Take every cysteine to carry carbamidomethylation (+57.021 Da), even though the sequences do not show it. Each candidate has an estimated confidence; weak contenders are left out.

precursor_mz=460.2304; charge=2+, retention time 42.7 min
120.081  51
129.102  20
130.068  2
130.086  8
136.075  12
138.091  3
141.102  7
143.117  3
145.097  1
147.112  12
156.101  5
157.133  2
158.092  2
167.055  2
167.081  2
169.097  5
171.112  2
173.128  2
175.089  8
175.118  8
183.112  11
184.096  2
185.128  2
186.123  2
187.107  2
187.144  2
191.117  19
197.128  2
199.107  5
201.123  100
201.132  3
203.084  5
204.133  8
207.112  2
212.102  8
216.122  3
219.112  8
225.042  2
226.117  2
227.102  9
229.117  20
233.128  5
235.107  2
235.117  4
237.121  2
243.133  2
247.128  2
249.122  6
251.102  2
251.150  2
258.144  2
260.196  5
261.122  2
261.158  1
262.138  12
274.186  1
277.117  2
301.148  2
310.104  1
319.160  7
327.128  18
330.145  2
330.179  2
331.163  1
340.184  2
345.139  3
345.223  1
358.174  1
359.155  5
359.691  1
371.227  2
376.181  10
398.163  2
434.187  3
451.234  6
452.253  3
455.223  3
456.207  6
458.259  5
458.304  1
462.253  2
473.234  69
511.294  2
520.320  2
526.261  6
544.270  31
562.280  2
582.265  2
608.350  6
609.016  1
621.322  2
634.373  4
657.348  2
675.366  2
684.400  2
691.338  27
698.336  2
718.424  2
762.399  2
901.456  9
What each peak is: {"y1 +K": 147.112, "y2 +D": 262.138, "y4 +PN": 473.234, "y4++": 237.121, "y6 +FA": 691.338, "b2 +DL": 229.117, "b3 +F": 376.181, "b5 +AP": 544.270, "y1-H2O": 129.102, "y1-NH3": 130.086, "y3-NH3": 359.155, "y4-H2O": 455.223, "y4-NH3": 456.207, "b3-H2O": 358.174, "b5-H2O": 526.261, "a2": 201.123, "internal AP-CO": 141.102, "internal AP": 169.097, "internal FA-CO": 191.117, "internal PN": 212.102, "internal FA": 219.112, "internal LF": 261.158, "internal PND": 327.128, "internal APND": 398.163, "immonium F": 120.081}
Proposed peptide: DLFAPNDK
How sure: high, 99%
Close rivals: none close
PTMs: none | Chemical formula: C41H62N10O14 | Monoisotopic mass: 918.4447 Da | Matched intensity: 66% | Backbone bonds with an ion: 6 of 7 | Source protein: Nucleoporin NUP170 (NUP170, P38181) | Protein positions: 951-958 | Organism: Saccharomyces cerevisiae

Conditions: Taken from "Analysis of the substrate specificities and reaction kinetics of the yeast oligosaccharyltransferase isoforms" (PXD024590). This one is from Saccharomyces cerevisiae. Sample conditions: strain: BY4742 derivative; material: purified oligosaccharyltransferase complex; genotype: OST3 complex only (ost6 deletion, OST3 overexpression, OST4-1D4 tag); extract: tryptic peptides, EndoH deglycosylated. Protein digestion was performed with trypsin. The instrument in this experiment was Q Exactive; ions were fragmented by HCD.